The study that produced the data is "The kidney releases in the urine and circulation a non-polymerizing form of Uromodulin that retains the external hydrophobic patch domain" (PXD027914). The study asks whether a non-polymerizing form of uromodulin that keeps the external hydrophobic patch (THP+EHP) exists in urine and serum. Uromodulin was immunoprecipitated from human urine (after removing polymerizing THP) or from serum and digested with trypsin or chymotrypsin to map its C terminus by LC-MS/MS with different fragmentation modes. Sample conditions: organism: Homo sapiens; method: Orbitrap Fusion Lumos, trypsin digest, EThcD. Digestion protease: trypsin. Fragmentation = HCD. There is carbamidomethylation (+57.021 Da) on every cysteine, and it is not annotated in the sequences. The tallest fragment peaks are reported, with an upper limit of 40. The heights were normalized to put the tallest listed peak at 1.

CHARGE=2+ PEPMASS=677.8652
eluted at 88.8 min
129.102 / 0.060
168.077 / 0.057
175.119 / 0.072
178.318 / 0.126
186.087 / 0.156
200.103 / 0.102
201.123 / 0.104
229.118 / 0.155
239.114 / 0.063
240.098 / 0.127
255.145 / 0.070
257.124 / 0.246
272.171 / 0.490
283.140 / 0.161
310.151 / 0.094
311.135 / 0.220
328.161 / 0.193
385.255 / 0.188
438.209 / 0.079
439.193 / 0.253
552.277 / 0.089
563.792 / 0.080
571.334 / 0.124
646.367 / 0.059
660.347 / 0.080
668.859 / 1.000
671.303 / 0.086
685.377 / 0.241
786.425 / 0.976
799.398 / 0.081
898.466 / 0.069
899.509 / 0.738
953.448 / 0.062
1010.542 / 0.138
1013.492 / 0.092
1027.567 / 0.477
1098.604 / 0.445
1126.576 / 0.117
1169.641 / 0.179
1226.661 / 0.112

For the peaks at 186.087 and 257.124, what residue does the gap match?
Here the gap is 71.037, a match for alanine (A) with its residue mass of 71.037.

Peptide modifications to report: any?
No modifications to list.

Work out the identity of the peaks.
ion	m/z
b2-H2O	168.077
y1	175.119
b2	186.087
int. AQ	200.103
b3-H2O	239.114
b3-NH3	240.098
y2-NH3	255.145
b3	257.124
y2	272.171
b4-H2O	310.151
b4-NH3	311.135
b4	328.161
y3	385.255
b5-H2O	438.209
b5-NH3	439.193
b6-NH3	552.277
y4	571.334
p-H2O^2	668.859
y5	685.377
y6	786.425
y7	899.509
b9-NH3	953.448
y8-NH3	1010.542
y8	1027.567
y9	1098.604
y10	1169.641
y11	1226.661

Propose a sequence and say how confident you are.
QGAAQITNWLPR
Certainty: firm
Likely interfering peptide: VELDVKFDFDK (2+), giving b2 229.118, y5 671.303, y6 799.398, y7 898.466, y8 1013.492, y9 1126.576